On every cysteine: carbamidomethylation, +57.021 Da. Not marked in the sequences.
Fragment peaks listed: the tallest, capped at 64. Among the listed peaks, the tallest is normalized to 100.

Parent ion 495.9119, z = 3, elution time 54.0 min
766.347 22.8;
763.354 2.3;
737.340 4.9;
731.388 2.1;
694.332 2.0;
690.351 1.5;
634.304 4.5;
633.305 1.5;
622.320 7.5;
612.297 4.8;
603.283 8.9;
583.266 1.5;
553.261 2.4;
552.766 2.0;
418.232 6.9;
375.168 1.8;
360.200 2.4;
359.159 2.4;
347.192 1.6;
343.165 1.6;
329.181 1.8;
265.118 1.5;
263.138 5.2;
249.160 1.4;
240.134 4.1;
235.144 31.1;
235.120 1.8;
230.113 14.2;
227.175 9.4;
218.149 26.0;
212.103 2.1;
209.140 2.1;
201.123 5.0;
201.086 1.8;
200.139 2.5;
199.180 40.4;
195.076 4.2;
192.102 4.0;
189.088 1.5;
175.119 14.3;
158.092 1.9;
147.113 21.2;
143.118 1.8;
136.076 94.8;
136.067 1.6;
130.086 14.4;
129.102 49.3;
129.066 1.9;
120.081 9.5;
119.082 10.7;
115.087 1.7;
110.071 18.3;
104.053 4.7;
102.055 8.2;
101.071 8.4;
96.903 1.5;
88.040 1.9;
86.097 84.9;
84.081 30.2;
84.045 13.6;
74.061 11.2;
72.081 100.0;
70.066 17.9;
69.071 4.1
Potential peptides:
- VYTQEKDGFAEAK | 0.99
Modifications: none | Precursor error: -0.6 ppm | Bonds covered: 7 of 12 | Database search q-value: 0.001 | Residues the ladder does not order: V1-Y2, T3-K6, G8-F9
Matched peaks: Imm-V = 72.081 | y1++ = 74.061 | Imm-E-H2O = 84.045 | Imm-K-NH3 = 84.081 | Imm-D = 88.040 | Imm-Q = 101.071 | Imm-E = 102.055 | Imm-F = 120.081 | y1-H2O = 129.102 | y1-NH3 = 130.086 | Imm-Y = 136.076 | y1 = 147.113 | y2-H2O = 200.139 | int AE = 201.086 | y2-NH3 = 201.123 | int TQ-H2O = 212.103 | y2 = 218.149 | int TQ = 230.113 | a2 = 235.144 | b2 = 263.138 | int YT = 265.118 | y3-H2O = 329.181 | y3 = 347.192 | y4 = 418.232 | y10-H2O++ = 552.766 | y10-NH3++ = 553.261 | b5-H2O = 603.283 | y11++ = 612.297 | y6 = 622.320 | y7 = 737.340

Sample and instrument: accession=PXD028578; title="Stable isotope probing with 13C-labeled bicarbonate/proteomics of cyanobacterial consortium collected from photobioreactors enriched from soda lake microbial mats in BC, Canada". Sample details: organism: cyanobacterial consortium (Candidatus Phormidium alkaliphilum with heterotrophic bacteria); material: cell pellet; treatment: 13C-bicarbonate (2% 13C); setting: stirred photobioreactor, 16:8 h light:dark. The protein sample was treated with trypsin for digestion. MS2 spectra: HCD, acquired on Q Exactive.